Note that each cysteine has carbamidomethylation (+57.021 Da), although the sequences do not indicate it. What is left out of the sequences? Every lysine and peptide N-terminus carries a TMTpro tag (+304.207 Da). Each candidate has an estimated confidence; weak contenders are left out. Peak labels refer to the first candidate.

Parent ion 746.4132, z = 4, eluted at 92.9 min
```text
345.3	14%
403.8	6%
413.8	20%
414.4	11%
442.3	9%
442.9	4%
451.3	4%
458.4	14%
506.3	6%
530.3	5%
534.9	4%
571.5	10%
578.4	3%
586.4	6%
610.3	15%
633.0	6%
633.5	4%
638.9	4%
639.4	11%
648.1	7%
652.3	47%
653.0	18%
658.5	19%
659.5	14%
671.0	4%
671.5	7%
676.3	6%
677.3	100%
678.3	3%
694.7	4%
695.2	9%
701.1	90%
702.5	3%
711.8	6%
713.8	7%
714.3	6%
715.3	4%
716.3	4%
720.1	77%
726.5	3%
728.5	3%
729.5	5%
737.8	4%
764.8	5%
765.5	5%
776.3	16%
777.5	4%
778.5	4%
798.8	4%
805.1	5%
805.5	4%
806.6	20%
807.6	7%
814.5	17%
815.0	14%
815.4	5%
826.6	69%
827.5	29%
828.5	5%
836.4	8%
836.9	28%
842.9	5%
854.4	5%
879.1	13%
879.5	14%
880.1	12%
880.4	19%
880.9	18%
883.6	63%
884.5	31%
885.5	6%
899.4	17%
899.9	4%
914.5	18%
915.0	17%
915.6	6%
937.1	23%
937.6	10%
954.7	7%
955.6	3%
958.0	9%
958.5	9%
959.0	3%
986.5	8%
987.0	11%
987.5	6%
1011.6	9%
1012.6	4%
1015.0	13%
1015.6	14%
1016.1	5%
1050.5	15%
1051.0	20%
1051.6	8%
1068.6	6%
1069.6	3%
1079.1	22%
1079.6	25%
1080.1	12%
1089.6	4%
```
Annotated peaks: 345.3 is y3 +GLR; 458.4 is y4 +I; 571.5 is y5 +L; 658.5 is y6 +S; 826.6 is y8 +PA; 413.8 is y8^2+; 883.6 is y9 +G; 442.3 is y9^2+; 954.7 is y10 +A; 1011.6 is y11 +G; 1068.6 is y12 +G; 806.6 is b5; 652.3 is b9^2+; 701.1 is b10^2+ +P; 814.5 is b13^2+ +GAV; 879.1 is b14^2+ +E; 914.5 is b15^2+ +A; 958.5 is b16^2+ +S; 987.0 is b17^2+ +G; 1015.0 is b18^2+ +G; 1051.0 is b19^2+ +A; 1079.1 is b20^2+ +G; 937.6 is y10-NH3; 807.6 is b5 iso1; 827.5 is y8 iso1; 884.5 is y9 iso1; 955.6 is y10 iso1; 1012.6 is y11 iso1; 1069.6 is y12 iso1
Match: ILAGFPDERPGAVEASGGAGPASLIGLR (prob. 99%)
Chemical formula: C126[13C]7H217N35[15N]2O40; Precursor error: -0.7 ppm; Matched intensity: 45%; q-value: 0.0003; Species: Streptomyces formicae; Residues the ladder does not order: I1-F5, P6-R9, G11-V13, P21-A22, G26-R28

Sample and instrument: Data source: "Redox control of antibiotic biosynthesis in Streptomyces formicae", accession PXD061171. Species of origin: Streptomyces formicae. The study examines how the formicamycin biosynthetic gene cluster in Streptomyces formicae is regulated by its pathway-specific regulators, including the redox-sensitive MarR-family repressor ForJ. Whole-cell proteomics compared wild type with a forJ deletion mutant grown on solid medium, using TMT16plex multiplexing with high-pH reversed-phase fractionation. The sample: material: whole-cell biomass; medium: SFM agar; time: 5 days growth. Enzyme: trypsin. The peptide ions were fragmented by CID; the mass spectrometer was Orbitrap Eclipse. MS2 resolution: low (0.5 m/z tolerance).